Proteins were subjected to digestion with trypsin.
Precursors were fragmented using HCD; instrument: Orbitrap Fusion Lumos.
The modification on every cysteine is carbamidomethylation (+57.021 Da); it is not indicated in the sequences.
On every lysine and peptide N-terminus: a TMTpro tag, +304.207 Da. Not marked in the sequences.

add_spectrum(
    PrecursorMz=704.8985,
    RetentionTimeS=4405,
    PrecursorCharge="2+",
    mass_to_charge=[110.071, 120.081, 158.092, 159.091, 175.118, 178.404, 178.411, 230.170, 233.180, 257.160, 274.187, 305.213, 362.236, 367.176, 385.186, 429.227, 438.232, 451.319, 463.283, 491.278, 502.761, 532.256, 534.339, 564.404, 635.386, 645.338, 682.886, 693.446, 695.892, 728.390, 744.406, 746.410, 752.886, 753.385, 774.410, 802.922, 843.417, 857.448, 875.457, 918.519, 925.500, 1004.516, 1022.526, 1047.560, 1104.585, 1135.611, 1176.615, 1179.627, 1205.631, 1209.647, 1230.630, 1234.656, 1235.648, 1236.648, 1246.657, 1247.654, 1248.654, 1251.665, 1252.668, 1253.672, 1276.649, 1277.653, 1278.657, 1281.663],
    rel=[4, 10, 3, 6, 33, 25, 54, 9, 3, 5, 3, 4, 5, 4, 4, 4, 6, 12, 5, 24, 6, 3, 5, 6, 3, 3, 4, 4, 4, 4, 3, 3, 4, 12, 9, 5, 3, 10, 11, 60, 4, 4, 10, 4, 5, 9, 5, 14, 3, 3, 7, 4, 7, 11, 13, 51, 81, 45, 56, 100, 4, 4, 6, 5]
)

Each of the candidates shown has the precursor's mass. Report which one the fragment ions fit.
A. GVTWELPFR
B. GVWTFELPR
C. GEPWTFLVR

(C)
A count of matched b and y ions gives 4 for A, 4 for B and 12 for C.

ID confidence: 0.99
Peak annotations: 120.081 (imm F) | 158.092 (y1-NH3) | 159.091 (imm W) | 175.118 (y1) | 257.160 (y2-NH3) | 274.187 (y2) | 305.213 (intact tag) | 362.236 (b1) | 367.176 (int PWT-H2O) | 385.186 (int PWT) | 463.283 (a2) | 491.278 (b2) | 532.256 (int PWTF) | 534.339 (y4) | 635.386 (y5) | 645.338 (int PWTFL) | 695.892 (p-H2O(2+)) | 744.406 (int PWTFLV) | 746.410 (a4) | 774.410 (b4) | 857.448 (b5-H2O) | 875.457 (b5) | 918.519 (y7) | 1004.516 (b6-H2O) | 1022.526 (b6) | 1047.560 (y8) | 1135.611 (b7)